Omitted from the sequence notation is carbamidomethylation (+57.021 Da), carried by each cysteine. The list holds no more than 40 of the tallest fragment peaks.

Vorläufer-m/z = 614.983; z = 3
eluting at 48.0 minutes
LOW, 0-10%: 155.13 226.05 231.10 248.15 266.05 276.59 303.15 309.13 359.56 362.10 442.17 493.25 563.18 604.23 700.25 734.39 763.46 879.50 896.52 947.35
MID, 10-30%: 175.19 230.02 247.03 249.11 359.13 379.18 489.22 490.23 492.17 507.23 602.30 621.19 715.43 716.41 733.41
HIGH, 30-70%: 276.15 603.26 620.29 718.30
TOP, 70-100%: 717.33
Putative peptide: QHLQLLYTEPGATDTR
Certainty: 99%
Competing matches: none
Mods: none
Molecular formula: C80H127N23O27
Monoisotopic mass: 1841.9272 Da
Explained intensity: 77%
Measured neutral mass: 1841.927 Da
Ion assignments:
175.19  y1
276.15  y2
492.17  y4
563.18  y5
717.33  y7
359.13  y7++
947.35  y9
266.05  b2
379.18  b3
507.23  b4
733.41  b6
896.52  b7
700.25  y7-NH3
249.11  b2-NH3
362.10  b3-NH3
489.22  b4-H2O
715.43  b6-H2O
879.50  b7-NH3
490.23  b4-NH3 or b8-H2O++
602.30  b5-H2O or y6-H2O
620.29  y6 or b5
718.30  y7 isotope
734.39  b6 isotope

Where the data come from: Proteolysis was carried out with trypsin. Fragmentation mode: HCD. Fragments were measured at unit resolution, so match them within 0.5 m/z.